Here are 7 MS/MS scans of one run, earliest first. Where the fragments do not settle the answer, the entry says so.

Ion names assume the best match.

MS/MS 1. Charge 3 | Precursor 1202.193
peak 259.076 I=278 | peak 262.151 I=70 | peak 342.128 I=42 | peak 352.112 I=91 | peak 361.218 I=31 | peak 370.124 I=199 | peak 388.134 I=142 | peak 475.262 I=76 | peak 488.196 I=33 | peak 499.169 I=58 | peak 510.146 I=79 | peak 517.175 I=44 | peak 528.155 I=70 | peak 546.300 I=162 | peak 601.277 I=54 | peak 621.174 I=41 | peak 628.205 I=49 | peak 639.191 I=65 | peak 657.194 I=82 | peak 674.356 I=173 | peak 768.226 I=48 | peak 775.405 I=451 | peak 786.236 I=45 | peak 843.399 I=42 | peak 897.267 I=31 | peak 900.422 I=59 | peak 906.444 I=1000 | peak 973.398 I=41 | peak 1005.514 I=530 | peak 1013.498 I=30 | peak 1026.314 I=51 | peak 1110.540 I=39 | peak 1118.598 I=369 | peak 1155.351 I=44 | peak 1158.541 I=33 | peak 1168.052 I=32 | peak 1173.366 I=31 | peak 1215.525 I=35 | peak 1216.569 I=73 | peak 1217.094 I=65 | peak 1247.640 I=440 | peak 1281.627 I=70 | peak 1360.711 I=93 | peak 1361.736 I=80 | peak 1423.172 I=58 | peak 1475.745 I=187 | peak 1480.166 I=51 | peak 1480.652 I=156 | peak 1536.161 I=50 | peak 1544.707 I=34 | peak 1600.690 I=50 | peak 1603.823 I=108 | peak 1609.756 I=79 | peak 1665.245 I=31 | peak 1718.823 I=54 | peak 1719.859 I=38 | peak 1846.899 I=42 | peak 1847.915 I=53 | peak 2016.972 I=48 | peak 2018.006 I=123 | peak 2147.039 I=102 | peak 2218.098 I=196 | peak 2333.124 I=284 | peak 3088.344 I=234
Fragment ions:
- 906.444: y8+
- 1005.514: y9+
- 775.405: y7+
- 1247.640: y11+
- 1118.598: y10+
- 2333.124: y21+
- 370.124: b3-H2O+
- 2218.098: y20+
- 1475.745: y13+
- 674.356: y6+
- 546.300: y5+
- 388.134: b3+
- 2018.006: y18+
- 2147.039: y19+
- 1360.711: y12+
- 475.262: y4+
- 262.151: y2+
- 499.169: b4-H2O+
- 1847.915: y16+
- 1480.166: y27++
- 1026.314: b9-H2O+
- 1600.690: y29-NH3++
- 628.205: b5-H2O+
- 1155.351: b10-H2O+
- 517.175: b4+
- 1544.707: y28++
- 488.196: internal EDKD
- 1158.541: y21-NH3++
- 1173.366: b10+
- 361.218: y3+
- 897.267: b8-H2O+
Potential peptides: {"EEEEEDD(-18.01)GEEVDAEGIEDKDIELVMTQANVSR": "45%", "EEEEED(-18.01)DGEEVDAEGIEDKDIELVMTQANVSR": "40%"}
The doubt is over which residue is modified.
Protein's organism: Sordaria macrospora
Observed mass: 3603.557 Da

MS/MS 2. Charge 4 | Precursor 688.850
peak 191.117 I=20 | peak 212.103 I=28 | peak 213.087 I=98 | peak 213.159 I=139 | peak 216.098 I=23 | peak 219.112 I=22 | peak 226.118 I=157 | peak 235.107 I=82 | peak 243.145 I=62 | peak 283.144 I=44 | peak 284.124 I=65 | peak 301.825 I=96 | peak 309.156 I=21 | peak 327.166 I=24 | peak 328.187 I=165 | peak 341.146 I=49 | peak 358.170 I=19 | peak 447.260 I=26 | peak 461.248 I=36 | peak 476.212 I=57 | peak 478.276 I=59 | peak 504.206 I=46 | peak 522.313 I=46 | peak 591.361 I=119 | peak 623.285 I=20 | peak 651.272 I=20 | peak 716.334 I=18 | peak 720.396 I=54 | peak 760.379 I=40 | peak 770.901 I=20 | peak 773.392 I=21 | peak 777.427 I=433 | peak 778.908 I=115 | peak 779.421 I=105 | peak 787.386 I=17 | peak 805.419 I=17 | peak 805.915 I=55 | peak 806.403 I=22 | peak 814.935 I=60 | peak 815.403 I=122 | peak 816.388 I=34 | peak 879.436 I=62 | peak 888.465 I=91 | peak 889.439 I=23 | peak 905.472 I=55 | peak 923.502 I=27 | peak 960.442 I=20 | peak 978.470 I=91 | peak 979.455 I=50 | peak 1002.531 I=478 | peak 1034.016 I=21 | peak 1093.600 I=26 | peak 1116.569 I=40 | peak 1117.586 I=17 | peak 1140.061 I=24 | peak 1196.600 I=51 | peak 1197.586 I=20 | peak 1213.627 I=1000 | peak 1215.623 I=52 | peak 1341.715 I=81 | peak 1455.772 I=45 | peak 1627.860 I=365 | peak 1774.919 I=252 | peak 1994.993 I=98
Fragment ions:
- 1213.627: y10+
- 1002.531: y8+
- 777.427: y6+
- 1627.860: y14+
- 1774.919: y15+
- 328.187: b3+
- 226.118: internal PQ
- 213.159: b2+
- 815.403: b8+
- 591.361: y4+
- 778.908: y13++
- 213.087: internal PD
- 1994.993: y17+
- 888.465: y7-NH3+
- 978.470: b9+
- 1341.715: y11+
- 284.124: internal PDA
- 879.436: y15-NH3++
- 243.145: internal NK
- 478.276: y3+
- 905.472: y7+
- 805.915: y14-NH3++
- 720.396: y5+
- 1196.600: y10-NH3+
- 341.146: internal PDAG
- 504.206: internal PDAGY
- 1455.772: y12+
- 1116.569: y9+
- 461.248: y3-NH3+
- 212.103: internal PN
- 216.098: internal TN
- 219.112: internal FA
- 309.156: internal PNP
- 651.272: internal PDAGYF
- 191.117: internal FA-CO
- 960.442: b9-H2O+
- 805.419: y14-H2O++
Potential peptides: {"LVDFPDAGYFATNKPNPQGEIW(+3.99)LR": "85%"}
PTMs: oxidation to kynurenine on W22
Backbone bonds with an ion: 17 of 23
Protein's organism: Sordaria macrospora
Observed mass: 2751.371 Da
Stretches of unproven order: L1-V2, F4-A7, W22-R24

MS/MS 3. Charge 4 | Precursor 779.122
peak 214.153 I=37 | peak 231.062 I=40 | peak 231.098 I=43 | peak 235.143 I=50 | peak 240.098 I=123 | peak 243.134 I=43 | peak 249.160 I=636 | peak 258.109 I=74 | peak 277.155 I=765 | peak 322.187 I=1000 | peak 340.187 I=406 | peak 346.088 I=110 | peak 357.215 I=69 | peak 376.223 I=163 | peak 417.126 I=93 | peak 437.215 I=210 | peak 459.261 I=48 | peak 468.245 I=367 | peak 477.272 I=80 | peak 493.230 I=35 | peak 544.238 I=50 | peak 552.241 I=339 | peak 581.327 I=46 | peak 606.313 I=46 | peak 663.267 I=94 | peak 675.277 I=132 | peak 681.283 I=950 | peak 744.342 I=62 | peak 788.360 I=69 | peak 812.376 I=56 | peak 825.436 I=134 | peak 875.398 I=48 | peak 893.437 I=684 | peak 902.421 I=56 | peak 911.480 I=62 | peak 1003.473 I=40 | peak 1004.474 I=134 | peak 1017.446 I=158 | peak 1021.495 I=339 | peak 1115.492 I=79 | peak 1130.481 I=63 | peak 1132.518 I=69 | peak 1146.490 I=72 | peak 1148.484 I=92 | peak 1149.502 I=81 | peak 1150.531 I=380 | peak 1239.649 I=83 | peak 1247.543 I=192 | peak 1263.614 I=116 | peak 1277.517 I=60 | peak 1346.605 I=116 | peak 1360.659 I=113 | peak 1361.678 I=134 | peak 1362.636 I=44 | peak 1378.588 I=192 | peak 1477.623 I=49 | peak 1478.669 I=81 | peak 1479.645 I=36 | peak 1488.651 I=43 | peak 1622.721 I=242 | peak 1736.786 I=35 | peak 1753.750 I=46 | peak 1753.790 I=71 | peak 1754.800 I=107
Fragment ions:
- 322.187: y2+
- 681.283: y5+
- 277.155: b2+
- 893.437: y7+
- 249.160: a2+
- 340.187: internal PLE
- 1150.531: y9+
- 468.245: internal PLEQ
- 552.241: y4+
- 1021.495: y8+
- 437.215: y3+
- 376.223: b3+
- 1004.474: y8-NH3+
- 240.098: internal EQ-H2O
- 1263.614: y10+
- 1754.800: b16+ M+1
- 663.267: y5-H2O+
- 477.272: b4+
- 258.109: internal EQ
- 1753.790: b16+
- 1132.518: y9-H2O+
- 459.261: b4-H2O+
- 606.313: b5+
- 581.327: internal PLEQI
- 243.134: internal LE
- 231.098: internal TE
- 231.062: internal DD
- 493.230: internal YVTE
Potential peptides: {"IYVTEN(+0.98)GTSLKGENDMPLEQIVEDDFR": "65%", "IYVTENGTSLKGEN(+0.98)DMPLEQIVEDDFR": "20%"}
The doubt is over which residue is modified.
Protein's organism: Sordaria macrospora
Observed mass: 3112.459 Da

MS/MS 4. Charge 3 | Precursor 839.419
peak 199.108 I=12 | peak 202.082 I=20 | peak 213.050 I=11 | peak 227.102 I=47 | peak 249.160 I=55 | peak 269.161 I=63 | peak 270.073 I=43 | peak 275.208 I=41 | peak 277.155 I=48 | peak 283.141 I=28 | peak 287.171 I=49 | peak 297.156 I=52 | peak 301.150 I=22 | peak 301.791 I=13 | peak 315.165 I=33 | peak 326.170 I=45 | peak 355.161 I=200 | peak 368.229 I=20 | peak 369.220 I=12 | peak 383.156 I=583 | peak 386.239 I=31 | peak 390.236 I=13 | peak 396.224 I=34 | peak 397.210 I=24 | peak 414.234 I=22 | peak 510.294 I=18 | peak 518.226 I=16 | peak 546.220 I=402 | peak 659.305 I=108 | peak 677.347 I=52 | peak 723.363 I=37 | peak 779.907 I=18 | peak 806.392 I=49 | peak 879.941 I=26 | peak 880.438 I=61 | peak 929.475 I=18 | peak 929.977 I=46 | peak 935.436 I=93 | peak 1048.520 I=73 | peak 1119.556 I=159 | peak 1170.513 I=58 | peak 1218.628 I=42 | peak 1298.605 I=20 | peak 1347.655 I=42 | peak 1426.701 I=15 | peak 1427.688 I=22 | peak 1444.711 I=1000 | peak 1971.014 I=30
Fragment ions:
- 1444.711: y13+
- 383.156: b4+
- 546.220: b5+
- 355.161: a4+
- 1119.556: y10+
- 659.305: b6+
- 935.436: y8+
- 1048.520: y9+
- 249.160: internal IY-CO
- 677.347: y6+
- 806.392: y7+
- 277.155: internal IY
- 227.102: internal PE
- 326.170: internal PEV
- 270.073: b3+
- 1347.655: y12+
- 1218.628: y11+
- 275.208: y2+
- 315.165: internal GGSI
- 1971.014: y19+
- 879.941: y17++
- 397.210: internal PEVA
- 301.150: internal VGGS
- 1427.688: y13-NH3+
- 202.082: internal GGS
- 510.294: internal PEVAI
- 929.475: y18++
- 518.226: a5+
- 1426.701: y13-H2O+
- 390.236: y3+
- 199.108: internal PE-CO
- 213.050: b2+
Potential peptides: {"DN(-17.03)GIYLVGGSIPEVAIEEGTEDKK": "70%"}
Observed mass: 2515.235 Da

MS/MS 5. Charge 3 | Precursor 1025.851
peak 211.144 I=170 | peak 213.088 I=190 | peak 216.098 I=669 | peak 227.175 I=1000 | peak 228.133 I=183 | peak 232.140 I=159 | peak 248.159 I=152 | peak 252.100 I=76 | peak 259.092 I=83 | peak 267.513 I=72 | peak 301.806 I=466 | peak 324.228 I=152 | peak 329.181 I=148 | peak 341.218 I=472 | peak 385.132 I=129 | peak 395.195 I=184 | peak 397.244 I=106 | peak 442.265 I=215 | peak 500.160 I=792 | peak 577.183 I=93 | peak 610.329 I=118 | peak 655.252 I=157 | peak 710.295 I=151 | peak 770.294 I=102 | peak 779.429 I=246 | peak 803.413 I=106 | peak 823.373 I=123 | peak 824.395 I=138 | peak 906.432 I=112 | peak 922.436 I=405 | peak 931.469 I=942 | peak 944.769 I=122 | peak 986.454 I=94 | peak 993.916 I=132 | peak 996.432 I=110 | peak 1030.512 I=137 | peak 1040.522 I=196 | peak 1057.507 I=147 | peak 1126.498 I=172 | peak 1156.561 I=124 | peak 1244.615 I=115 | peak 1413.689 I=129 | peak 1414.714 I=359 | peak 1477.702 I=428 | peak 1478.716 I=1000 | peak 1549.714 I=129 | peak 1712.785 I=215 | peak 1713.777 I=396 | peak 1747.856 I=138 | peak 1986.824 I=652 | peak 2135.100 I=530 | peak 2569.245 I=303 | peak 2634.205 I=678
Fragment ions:
- 1478.716: y12+ M+1
- 227.175: b2+
- 341.218: b3+
- 1477.702: y12+
- 2569.245: y23-CH4SO+
- 779.429: y7+
- 442.265: b4+
- 395.195: y3+
- 248.159: y2+
- 1057.507: y9+
Potential peptides: {"IINTPDGDDPLLVYAPHWYDGITLM(+15.99)TK via the M+1 peak": "90%"}
PTMs: oxidation on M25
Backbone bonds with an ion: 8 of 26
Protein's organism: Sordaria macrospora
Observed mass: 3074.531 Da (M+1 peak)
Stretches of unproven order: P5-A15, P16-W18, Y19-D20, G21-L24, T26-K27

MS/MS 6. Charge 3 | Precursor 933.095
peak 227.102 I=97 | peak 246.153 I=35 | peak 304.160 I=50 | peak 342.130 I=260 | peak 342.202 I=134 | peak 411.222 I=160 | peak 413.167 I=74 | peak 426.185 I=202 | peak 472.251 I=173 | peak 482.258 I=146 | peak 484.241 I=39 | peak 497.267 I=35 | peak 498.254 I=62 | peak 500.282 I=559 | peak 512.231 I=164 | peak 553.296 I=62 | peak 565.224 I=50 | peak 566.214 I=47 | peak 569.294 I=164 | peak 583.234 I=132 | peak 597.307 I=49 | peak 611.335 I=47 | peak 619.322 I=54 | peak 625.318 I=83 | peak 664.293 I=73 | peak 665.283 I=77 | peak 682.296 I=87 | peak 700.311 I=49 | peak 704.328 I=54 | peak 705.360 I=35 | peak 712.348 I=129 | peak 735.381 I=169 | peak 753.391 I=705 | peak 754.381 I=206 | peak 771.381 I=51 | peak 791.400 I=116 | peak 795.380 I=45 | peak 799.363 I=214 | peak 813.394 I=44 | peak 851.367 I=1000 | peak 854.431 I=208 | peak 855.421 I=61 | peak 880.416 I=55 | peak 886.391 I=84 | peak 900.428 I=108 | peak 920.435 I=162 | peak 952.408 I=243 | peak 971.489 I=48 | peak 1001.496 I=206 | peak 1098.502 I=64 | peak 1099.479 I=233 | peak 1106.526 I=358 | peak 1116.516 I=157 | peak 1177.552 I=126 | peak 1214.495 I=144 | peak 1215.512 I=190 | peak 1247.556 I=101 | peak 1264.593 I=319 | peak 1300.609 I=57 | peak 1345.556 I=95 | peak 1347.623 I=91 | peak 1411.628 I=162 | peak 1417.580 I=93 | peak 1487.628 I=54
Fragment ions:
- 851.367: y7+
- 753.391: y7-H3PO4+
- 500.282: y4+
- 342.130: internal PED
- 952.408: y8+
- 1099.479: y9+
- 854.431: y8-H3PO4+
- 1001.496: y9-H3PO4+
- 426.185: y7++
- 569.294: y5-H3PO4+
- 512.231: internal PEDAV
- 411.222: internal PALE
- 1116.516: y10-H3PO4+
- 482.258: internal PALEA
- 1214.495: y10+
- 583.234: b6-H2O+
- 900.428: b9+
- 1247.556: y11-H3PO4+
- 227.102: internal PE
- 1345.556: y11+
- 682.296: b7-H2O+
- 625.318: internal PEDAVL
- 413.167: internal PEDA
- 553.296: internal PALEAA
- 1487.628: y13+
- 304.160: y2+
- 700.311: b7+
- 795.380: b8-H2O+
- 813.394: b8+
Potential peptides: {"STPEDAVLSPALEAAMDFTPSS(+79.97)PVER": "85%", "STPEDAVLSPALEAAMDFTPS(+79.97)SPVER": "5%"}
The doubt is over which residue is modified.
PTMs: phosphorylation on S22
Backbone bonds with an ion: 11 of 25
Protein's organism: Sordaria macrospora
Observed mass: 2796.263 Da
Stretches of unproven order: S1-V7, P10-E13, P20-S22, P23-V24, E25-R26

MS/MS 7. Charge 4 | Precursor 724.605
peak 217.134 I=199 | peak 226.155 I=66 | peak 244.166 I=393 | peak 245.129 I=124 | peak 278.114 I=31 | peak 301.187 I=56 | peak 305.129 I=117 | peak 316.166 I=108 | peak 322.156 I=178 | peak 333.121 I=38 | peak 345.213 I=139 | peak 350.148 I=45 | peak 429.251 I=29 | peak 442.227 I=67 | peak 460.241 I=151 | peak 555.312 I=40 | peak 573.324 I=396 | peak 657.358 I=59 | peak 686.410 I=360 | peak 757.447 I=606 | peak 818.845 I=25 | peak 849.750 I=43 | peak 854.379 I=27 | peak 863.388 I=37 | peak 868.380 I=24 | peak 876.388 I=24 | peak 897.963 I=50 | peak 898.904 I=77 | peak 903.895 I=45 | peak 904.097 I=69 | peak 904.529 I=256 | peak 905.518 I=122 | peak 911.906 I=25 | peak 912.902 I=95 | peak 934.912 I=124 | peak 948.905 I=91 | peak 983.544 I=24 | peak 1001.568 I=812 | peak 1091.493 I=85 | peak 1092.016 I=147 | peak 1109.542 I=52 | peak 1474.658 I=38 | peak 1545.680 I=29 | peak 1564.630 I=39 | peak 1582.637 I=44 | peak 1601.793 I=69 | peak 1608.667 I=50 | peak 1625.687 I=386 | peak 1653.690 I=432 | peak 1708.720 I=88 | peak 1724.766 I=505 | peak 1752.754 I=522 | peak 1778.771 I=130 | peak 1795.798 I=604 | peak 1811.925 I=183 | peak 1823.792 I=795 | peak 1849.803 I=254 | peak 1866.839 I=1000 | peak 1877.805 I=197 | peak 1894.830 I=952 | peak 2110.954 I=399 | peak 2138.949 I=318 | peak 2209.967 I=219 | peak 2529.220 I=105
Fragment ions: no ion series assigned
Potential peptides: not identified
Observed mass: 2894.391 Da

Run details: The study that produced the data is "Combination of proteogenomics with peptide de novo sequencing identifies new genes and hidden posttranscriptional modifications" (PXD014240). organism=Sordaria macrospora. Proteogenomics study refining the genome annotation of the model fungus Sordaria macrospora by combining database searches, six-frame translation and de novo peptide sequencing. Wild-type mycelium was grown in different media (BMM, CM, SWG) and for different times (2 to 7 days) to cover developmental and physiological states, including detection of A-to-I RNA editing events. The sample: strain: R19027 (wild type); genotype: wild type; genome: PRJNA391581; material: mycelium; time: 7 days; medium: BMM liquid medium; method: trypsin digestion, pH 8. The peptides result from digestion with trypsin.